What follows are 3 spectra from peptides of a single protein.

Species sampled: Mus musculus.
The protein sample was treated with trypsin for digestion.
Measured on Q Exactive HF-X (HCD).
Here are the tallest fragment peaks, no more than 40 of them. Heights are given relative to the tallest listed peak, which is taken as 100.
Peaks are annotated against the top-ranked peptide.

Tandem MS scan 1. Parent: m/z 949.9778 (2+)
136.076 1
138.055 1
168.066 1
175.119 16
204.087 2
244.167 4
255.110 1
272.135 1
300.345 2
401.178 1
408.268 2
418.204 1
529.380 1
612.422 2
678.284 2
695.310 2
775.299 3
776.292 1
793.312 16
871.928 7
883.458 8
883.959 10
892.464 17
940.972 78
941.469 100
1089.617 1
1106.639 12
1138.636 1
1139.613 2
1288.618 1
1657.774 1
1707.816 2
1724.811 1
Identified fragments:
941.469: prec-NH3++
940.972: prec-H2O++
892.464: y14++
175.119: y1
793.312: b6
1106.639: y9
883.959: y14-H2O++ isotope
883.458: y14-H2O++
775.299: b6-H2O
1707.816: b14-NH3
678.284: b5
401.178: b3
1089.617: y9-NH3
529.380: y4
272.135: b2
776.292: b6-NH3
136.076: imm Y
255.110: b2-NH3
Match: DRENYDRGYSNLLKR (secure)

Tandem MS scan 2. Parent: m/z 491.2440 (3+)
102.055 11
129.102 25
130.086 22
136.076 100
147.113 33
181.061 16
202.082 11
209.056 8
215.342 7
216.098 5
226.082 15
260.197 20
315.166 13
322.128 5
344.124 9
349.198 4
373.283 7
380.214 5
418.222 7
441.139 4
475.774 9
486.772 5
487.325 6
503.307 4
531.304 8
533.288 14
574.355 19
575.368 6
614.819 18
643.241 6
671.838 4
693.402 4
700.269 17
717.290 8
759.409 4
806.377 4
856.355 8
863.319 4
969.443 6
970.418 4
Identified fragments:
136.076: imm Y
147.113: y1
129.102: y1-H2O
130.086: y1-NH3
260.197: y2
574.355: y5
614.819: y10++
226.082: b2-H2O
533.288: y9++
315.166: SNL internal
102.055: a1
202.082: SN internal
475.774: y8++
717.290: b6-H2O
373.283: y3
487.325: y4
216.098: a2
671.838: y11++
Match: ENYDRGYSNLLK (secure)

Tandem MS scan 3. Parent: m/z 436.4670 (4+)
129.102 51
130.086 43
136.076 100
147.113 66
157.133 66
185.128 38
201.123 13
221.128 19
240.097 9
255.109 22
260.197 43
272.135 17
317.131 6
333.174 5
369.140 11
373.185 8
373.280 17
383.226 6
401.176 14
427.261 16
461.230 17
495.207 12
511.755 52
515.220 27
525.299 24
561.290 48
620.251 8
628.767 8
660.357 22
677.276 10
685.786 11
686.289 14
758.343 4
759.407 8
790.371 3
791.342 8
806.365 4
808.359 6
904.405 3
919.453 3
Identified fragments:
136.076: imm Y
147.113: y1
129.102: y1-H2O
130.086: y1-NH3
260.197: y2
515.220: b4
255.109: b2-NH3
272.135: b2
373.280: y3
401.176: b3
686.289: b11++ isotope
495.207: b8-NH3++
685.786: b11++
677.276: b11-NH3++
373.185: a3
628.767: b10++
620.251: b10-NH3++
Match: DRENYDRGYSNLLK (secure)

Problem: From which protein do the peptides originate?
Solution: Probable ATP-dependent RNA helicase DDX5 (Ddx5, Q61656).

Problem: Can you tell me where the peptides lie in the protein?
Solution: DRENYDRGYSNLLK (510-523), DRENYDRGYSNLLKR (510-524), ENYDRGYSNLLK (512-523).

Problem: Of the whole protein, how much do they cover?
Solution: 15 of 614 amino acid residues (2%).